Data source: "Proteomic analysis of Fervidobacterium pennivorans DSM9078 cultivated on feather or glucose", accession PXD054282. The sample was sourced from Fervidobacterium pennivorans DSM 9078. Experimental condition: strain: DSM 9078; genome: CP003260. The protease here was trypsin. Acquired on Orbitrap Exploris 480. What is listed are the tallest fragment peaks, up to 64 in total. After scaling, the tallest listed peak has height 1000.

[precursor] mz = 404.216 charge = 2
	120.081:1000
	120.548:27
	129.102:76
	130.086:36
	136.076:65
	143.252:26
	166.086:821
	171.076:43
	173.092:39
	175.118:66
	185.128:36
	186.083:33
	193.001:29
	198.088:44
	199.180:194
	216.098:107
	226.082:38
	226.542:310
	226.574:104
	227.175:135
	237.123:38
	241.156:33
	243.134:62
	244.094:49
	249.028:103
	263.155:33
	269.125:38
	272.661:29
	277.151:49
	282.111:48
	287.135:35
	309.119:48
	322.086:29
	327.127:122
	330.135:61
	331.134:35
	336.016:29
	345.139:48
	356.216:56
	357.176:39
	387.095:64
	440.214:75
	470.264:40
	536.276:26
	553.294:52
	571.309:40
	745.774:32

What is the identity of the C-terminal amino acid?
F (phenylalanine).

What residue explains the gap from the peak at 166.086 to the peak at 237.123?
Gap: 71.037 | Match: alanine (A) | Residue mass: 71.037

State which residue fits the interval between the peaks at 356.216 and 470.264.
Measured gap 114.048 versus residue mass 114.043: a match to asparagine (N).

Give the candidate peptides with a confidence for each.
{"LLENTAF": 0.95}

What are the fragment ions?
120.08 immonium F, 166.09 y1, 173.09 int TA, 198.09 int NT-H2O, 199.18 a2, 216.10 int NT, 226.08 int EN-H2O, 227.18 b2, 237.12 y2, 243.13 int LE, 244.09 int EN, 269.13 int NTA-H2O, 287.14 int NTA, 345.14 int ENT, 356.22 b3, 357.18 int LEN, 470.26 b4, 553.29 b5-H2O, 571.31 b5

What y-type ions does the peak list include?
y1 and y2.

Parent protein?
Fervidolysin (fls, Q93LQ6), residues 437 to 443.